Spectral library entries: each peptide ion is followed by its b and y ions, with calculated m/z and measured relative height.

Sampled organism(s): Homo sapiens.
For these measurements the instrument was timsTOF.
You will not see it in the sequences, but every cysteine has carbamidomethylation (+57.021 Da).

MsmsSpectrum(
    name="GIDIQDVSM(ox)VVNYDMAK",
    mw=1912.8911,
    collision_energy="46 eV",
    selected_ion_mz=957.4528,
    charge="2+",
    mzs=[286.140, 399.224, 627.281, 741.324, 741.378, 840.392, 939.460, 1074.514, 1086.496, 1173.528],
    intensities=[10, 90, 61, 65, 40, 48, 100, 12, 60, 38],
    assignment=["b3+", "b4+", "y5+", "y6+", "b7+", "y7+", "y8+", "b10+", "y9+", "y10+"]
)

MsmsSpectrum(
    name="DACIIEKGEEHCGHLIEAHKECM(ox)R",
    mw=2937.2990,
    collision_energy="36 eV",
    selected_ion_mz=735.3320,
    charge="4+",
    mzs=[347.102, 474.213, 611.228, 641.790, 651.818, 739.323, 748.858, 828.874],
    intensities=[100, 99, 43, 88, 38, 42, 47, 72],
    assignment=["b3+", "y7++", "y4+", "b11++", "y10++", "y5+", "y12++", "y13++"]
)

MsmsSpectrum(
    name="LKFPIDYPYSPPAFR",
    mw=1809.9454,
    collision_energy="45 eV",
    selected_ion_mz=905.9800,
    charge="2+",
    mzs=[242.186, 389.255, 393.224, 490.277, 587.330, 599.392, 714.419, 837.425, 877.482, 934.478, 974.535, 1097.542, 1137.598, 1212.568, 1325.652, 1422.705],
    intensities=[48, 100, 38, 16, 51, 30, 31, 36, 75, 72, 23, 67, 59, 27, 53, 18],
    assignment=["b2+", "b3+", "y3+", "y4+", "y5+", "b5+", "b6+", "y7+", "b7+", "y8+", "b8+", "y9+", "b9+", "y10+", "y11+", "y12+"]
)

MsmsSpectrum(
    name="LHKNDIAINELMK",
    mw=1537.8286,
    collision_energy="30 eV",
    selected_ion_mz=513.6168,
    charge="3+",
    mzs=[247.148, 251.150, 379.245, 520.280, 608.315, 634.323, 721.399, 747.407, 792.436, 818.444],
    intensities=[46, 53, 64, 29, 80, 100, 46, 33, 54, 47],
    assignment=["b4++", "b2+", "b3+", "y4+", "b5+", "y5+", "b6+", "y6+", "b7+", "y7+"]
)

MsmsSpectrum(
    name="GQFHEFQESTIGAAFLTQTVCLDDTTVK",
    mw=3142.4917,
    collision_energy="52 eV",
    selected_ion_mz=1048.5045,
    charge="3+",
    mzs=[448.277, 476.226, 545.733, 563.304, 576.284, 599.257, 652.799, 678.330, 681.310, 716.828, 746.326, 752.347, 791.415, 920.461, 951.445, 1003.427, 1050.514, 1090.459, 1151.561, 1279.620, 1361.612, 1380.667],
    intensities=[63, 65, 57, 35, 40, 37, 22, 91, 100, 59, 45, 63, 60, 66, 69, 28, 35, 16, 31, 30, 7, 18],
    assignment=["y4+", "y8++", "b9++", "y5+", "y10++", "b5+", "b11++", "y6+", "b12++", "b13++", "b6+", "b14++", "y7+", "y17++", "y8+", "b8+", "y9+", "b9+", "y10+", "y11+", "b12+", "y12+"]
)

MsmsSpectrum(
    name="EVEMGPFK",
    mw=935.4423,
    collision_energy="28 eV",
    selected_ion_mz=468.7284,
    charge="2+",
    mzs=[294.181, 391.234, 448.255, 579.296, 708.339, 807.407],
    intensities=[34, 31, 42, 40, 100, 12],
    assignment=["y2+", "y3+", "y4+", "y5+", "y6+", "y7+"]
)

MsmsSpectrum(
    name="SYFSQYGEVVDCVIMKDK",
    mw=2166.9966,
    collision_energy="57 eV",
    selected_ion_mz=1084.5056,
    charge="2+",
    mzs=[398.171, 521.275, 613.262, 634.359, 893.458, 1206.622, 1335.665, 1435.583],
    intensities=[100, 61, 67, 33, 32, 47, 39, 7],
    assignment=["b3+", "y4+", "b5+", "y5+", "y7+", "y10+", "y11+", "b12+"]
)

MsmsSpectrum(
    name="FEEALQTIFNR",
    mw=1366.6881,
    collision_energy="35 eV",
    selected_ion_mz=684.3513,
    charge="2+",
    mzs=[277.118, 406.161, 436.230, 549.314, 650.362, 778.421, 891.505, 962.542, 1091.584],
    intensities=[100, 24, 29, 23, 8, 18, 17, 4, 18],
    assignment=["b2+", "b3+", "y3+", "y4+", "y5+", "y6+", "y7+", "y8+", "y9+"]
)

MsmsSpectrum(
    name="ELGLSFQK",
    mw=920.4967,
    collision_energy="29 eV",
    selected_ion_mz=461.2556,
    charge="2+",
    mzs=[275.171, 422.240, 500.271, 509.272, 622.356, 679.377, 792.461],
    intensities=[96, 43, 100, 78, 31, 58, 51],
    assignment=["y2+", "y3+", "b5+", "y4+", "y5+", "y6+", "y7+"]
)

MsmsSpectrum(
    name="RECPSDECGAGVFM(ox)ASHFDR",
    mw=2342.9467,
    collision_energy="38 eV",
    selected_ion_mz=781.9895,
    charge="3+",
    mzs=[373.150, 437.214, 437.672, 446.182, 513.727, 546.198, 563.261, 574.273, 591.772, 630.266, 659.761, 661.305, 732.342, 745.293, 874.336, 879.378, 1026.446, 1034.367, 1091.388, 1162.425, 1182.536, 1219.447],
    intensities=[85, 48, 29, 87, 85, 85, 70, 95, 64, 21, 100, 31, 65, 47, 61, 39, 47, 52, 41, 45, 26, 46],
    assignment=["b6++", "y3+", "b7++", "b3+", "y8++", "b9++", "y9++", "y4+", "y10++", "b5+", "b12++", "y5+", "y6+", "b6+", "b7+", "y7+", "y8+", "b8+", "b9+", "b10+", "y10+", "b11+"]
)

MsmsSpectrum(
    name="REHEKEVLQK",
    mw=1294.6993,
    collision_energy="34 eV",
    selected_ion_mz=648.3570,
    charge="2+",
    mzs=[275.171, 388.255, 487.324, 552.253, 680.347, 744.461, 809.390, 908.458, 1021.543, 1149.601],
    intensities=[68, 88, 100, 71, 67, 11, 39, 82, 50, 37],
    assignment=["y2+", "y3+", "y4+", "b4+", "b5+", "y6+", "b6+", "b7+", "b8+", "b9+"]
)

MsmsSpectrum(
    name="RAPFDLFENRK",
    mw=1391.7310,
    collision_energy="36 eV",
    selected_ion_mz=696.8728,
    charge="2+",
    mzs=[417.257, 472.267, 587.294, 700.378, 806.452, 847.446, 976.489, 1090.532, 1165.600, 1246.633],
    intensities=[88, 71, 40, 100, 67, 81, 41, 47, 98, 69],
    assignment=["y3+", "b4+", "b5+", "b6+", "y6+", "b7+", "b8+", "b9+", "y9+", "b10+"]
)

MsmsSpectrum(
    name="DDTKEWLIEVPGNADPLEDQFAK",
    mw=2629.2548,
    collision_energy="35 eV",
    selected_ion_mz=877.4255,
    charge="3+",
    mzs=[460.204, 474.245, 493.277, 501.251, 531.759, 565.772, 567.277, 589.246, 608.304, 615.306, 624.299, 692.343, 701.336, 737.346, 750.870, 775.326, 784.883, 842.397, 850.430, 871.933, 888.410, 947.465, 947.483, 1001.494, 1062.510, 1130.536, 1133.529, 1133.547, 1229.605, 1304.612, 1401.664, 1500.733],
    intensities=[35, 25, 20, 38, 30, 56, 23, 36, 14, 39, 25, 37, 100, 15, 30, 22, 24, 14, 34, 21, 18, 18, 20, 26, 12, 47, 22, 18, 23, 5, 24, 12],
    assignment=["b4+", "y8++", "y4+", "b8++", "y9++", "b9++", "y10++", "b5+", "y5+", "b10++", "y11++", "b12++", "y13++", "y6+", "y14++", "b6+", "b14++", "b15++", "y7+", "y16++", "b7+", "b17++", "y8+", "b8+", "y9+", "b9+", "b20++", "y10+", "b10+", "y12+", "y13+", "y14+"]
)

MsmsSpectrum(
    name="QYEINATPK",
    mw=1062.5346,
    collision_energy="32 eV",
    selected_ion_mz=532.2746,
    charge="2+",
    mzs=[244.166, 345.213, 416.250, 421.172, 530.293, 643.377, 772.420, 917.436],
    intensities=[100, 67, 56, 96, 63, 60, 19, 22],
    assignment=["y2+", "y3+", "y4+", "b3+", "y5+", "y6+", "y7+", "b8+"]
)